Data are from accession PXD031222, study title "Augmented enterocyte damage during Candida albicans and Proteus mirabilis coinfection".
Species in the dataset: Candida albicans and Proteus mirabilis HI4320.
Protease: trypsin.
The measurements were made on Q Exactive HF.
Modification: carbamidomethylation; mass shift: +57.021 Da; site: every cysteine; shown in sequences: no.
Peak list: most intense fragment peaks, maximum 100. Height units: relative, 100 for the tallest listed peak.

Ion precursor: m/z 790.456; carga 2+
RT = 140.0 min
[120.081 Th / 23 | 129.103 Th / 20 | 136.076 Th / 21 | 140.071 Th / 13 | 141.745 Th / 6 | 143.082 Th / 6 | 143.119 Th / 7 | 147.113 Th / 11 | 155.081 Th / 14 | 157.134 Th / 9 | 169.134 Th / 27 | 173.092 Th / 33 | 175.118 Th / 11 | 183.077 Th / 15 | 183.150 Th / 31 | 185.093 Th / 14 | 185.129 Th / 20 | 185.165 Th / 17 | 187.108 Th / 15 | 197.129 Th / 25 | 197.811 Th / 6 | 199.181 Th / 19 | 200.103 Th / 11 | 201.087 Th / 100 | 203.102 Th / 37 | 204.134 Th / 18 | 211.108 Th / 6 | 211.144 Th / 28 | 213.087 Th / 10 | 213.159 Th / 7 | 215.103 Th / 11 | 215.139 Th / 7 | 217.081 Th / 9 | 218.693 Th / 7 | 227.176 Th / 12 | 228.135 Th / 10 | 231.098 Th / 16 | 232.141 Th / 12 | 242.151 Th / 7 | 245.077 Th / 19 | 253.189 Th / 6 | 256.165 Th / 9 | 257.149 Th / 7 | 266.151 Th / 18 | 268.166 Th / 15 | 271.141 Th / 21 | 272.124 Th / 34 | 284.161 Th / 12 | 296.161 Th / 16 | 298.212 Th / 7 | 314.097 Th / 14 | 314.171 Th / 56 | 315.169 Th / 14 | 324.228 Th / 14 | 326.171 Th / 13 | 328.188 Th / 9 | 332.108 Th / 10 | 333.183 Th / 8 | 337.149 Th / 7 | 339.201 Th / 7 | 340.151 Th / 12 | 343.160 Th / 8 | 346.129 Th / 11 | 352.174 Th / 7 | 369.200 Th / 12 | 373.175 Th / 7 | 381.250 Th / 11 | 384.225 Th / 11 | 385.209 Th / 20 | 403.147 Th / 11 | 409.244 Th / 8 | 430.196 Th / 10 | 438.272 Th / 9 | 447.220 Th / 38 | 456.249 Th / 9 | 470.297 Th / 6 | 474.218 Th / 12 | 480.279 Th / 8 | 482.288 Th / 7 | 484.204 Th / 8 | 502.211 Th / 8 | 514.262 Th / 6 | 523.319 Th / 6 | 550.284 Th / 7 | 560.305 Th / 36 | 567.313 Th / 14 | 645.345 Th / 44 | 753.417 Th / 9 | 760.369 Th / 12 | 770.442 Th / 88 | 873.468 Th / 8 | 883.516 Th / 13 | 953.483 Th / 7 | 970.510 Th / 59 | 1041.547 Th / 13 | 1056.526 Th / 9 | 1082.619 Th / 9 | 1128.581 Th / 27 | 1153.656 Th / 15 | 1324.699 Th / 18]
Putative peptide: EAIIAAQLPILNEGK (high)
Chemical formula: C71H122N18O22 | Theoretical neutral mass: 1578.8981 Da | Cleavages seen: 10 of 14 | Source protein: Probable septum site-determining protein MinC (minC, B4EVV7) | Protein positions: 89-103 | Order not fixed by the main ion series: E1-A2, A6-Q7, P9-I10, N12-E13
Fragment ions:
- 201.09: b2
- 770.44: y7
- 314.17: b3
- 447.22: y4
- 560.31: y5
- 173.09: a2
- 271.14: int. AAQ
- 129.10: y1-H2O
- 204.13: y2
- 296.16: b3-H2O
- 1153.66: y11
- 183.08: b2-H2O
- 187.11: y2-NH3
- 324.23: int. LPI
- 567.31: int. PILNE
- 315.17: y3-H2O
- 883.52: y8
- 384.23: int. IAAQ
- 147.11: y1
- 430.20: y4-NH3
- 438.27: int. PILN
- 1082.62: y10
- 753.42: y7-NH3
- 256.17: int. IAA
- 480.28: b5-H2O
- 409.24: b4-H2O
- 339.20: int. QLP
- 298.21: int. AII
Probably mixed in: TEDGVLVDESPVSAPLDYLHGR/3 at m/z 790.39, with y1 175.12, b2 231.10, y2 232.14, y3 369.20, b4 403.15, b5 502.21, y5 645.35, y6 760.37, y8 970.51, y9 1041.55, y10 1128.58, y12 1324.70